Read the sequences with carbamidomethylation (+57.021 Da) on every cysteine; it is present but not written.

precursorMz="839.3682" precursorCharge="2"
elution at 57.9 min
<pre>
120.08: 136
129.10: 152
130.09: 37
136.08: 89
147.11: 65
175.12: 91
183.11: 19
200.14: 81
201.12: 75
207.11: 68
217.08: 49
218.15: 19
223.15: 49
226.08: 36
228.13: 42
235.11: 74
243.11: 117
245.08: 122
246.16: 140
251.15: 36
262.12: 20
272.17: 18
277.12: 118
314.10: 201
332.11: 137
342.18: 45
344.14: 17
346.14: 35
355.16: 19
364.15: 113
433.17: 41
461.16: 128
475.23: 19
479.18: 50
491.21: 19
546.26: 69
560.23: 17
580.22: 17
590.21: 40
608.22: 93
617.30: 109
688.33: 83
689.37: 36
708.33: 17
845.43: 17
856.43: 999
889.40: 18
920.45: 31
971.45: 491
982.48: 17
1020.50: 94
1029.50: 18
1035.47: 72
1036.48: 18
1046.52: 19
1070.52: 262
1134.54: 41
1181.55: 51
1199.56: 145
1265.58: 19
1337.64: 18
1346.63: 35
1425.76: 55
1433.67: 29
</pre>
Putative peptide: DESFEVDPAAAANDAR
Confidence: 99%
Alternative assignments: none found
Formula: C69H104N20O29 | Monoisotopic mass: 1676.7278 Da | Precursor error: -3.6 ppm | Backbone bonds with an ion: 12 of 15 | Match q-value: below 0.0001 | Precursor neutral mass: 1676.722 Da | Residues whose order the peaks leave open: D1-E2, P8-A9, N13-D14
Ion assignments: 120.08 Imm-F | 175.12 y1 | 207.11 SF-CO internal | 217.08 a2 | 235.11 SF internal | 245.08 b2 | 246.16 y2 | 277.12 FE internal | 314.10 b3-H2O | 332.11 b3 | 344.14 EVD internal | 346.14 ESF-H2O internal | 355.16 DPAA internal | 364.15 ESF internal | 461.16 b4-H2O | 475.23 y4 | 479.18 b4 | 491.21 FEVD internal | 546.26 y5 | 580.22 a5 | 590.21 b5-H2O | 608.22 b5 | 617.30 y6 | 688.33 y7 | 708.33 y14-H2O(2+) | 856.43 y9 | 971.45 y10 | 1070.52 y11 | 1181.55 y12-H2O | 1199.56 y12 | 1346.63 y13 | 1433.67 y14

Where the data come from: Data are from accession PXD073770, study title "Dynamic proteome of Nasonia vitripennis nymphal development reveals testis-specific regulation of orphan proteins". Species of origin: Nasonia vitripennis. For digestion, trypsin was used. Data acquired on Q Exactive HF.